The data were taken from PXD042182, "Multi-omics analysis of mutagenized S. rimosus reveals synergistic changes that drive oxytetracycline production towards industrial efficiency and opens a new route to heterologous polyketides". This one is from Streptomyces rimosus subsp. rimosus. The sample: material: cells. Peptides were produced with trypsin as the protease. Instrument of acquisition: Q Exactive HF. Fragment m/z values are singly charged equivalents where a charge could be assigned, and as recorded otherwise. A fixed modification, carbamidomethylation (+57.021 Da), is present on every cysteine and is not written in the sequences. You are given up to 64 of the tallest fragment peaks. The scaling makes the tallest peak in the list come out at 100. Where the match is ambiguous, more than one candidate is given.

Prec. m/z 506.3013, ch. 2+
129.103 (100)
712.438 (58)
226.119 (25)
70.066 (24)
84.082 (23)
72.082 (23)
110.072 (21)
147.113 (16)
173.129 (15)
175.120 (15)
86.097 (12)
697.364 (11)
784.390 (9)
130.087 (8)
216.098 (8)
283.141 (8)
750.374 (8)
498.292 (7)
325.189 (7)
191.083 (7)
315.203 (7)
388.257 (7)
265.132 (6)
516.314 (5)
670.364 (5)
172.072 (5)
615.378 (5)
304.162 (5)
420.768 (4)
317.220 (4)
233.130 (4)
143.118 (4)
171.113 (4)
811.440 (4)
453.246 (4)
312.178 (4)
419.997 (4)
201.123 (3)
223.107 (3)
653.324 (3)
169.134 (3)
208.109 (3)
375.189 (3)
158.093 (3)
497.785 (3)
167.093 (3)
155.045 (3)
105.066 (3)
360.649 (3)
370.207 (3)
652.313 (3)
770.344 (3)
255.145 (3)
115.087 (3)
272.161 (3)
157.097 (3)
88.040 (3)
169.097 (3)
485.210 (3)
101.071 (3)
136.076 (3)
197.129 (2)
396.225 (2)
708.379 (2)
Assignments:
m/z 147.113: y1 +K
m/z 317.220: y3 +GL
m/z 388.257: y4 +A
m/z 516.314: y5 +Q
m/z 615.378: y6 +V
m/z 712.438: y7 +P
m/z 420.768: y8^2+ +K
m/z 172.072: b2 +GN
m/z 129.103: y1-H2O
m/z 130.087: y1-NH3
m/z 155.045: b2-NH3
m/z 283.141: b3-NH3
m/z 304.162: b6-NH3^2+
m/z 497.785: p-NH3^2+
m/z 325.189: int(PVQ)
m/z 370.207: int(QAGL)
m/z 396.225: int(PVQA)
m/z 453.246: int(PVQAG)
m/z 70.066: immonium P
m/z 72.082: immonium V
m/z 84.082: immonium K-NH3
m/z 86.097: immonium L/I
m/z 101.071: immonium Q
Candidate: GNKPVQAGLK
Chance of being right: 99%
Monoisotopic mass: 1010.5873 Da
Precursor error: +0.8 ppm
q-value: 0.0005
Observed mass: 1010.588 Da
Stretches of unproven order: G1-N2, G8-L9